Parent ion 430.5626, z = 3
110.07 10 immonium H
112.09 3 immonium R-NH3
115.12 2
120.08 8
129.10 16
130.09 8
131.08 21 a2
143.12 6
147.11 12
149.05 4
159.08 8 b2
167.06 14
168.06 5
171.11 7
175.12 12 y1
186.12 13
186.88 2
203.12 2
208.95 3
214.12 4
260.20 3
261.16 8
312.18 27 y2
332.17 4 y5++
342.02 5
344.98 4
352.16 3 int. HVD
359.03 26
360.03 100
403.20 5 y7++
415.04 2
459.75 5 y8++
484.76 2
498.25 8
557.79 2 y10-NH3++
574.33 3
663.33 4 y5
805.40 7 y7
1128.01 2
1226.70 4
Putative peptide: SANVIAAHVDHR, very high
Molecular formula: C54H88N20O17 | Calculated mass: 1288.6636 Da | Mass error: +1.8 ppm | Share of listed intensity explained: 29% | Backbone bonds with an ion: 6 of 11 | Protein: tRNA(Ile)-lysidine synthase (tilS, P37563) | Position in protein: 44-55 | Species: Bacillus subtilis

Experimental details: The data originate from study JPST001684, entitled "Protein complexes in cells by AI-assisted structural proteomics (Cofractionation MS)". The sample originates from Bacillus subtilis subsp. subtilis str. 168. Conditions of this sample: strain: 168. The proteins underwent trypsin digestion. Measurements were performed with Q Exactive as the instrument.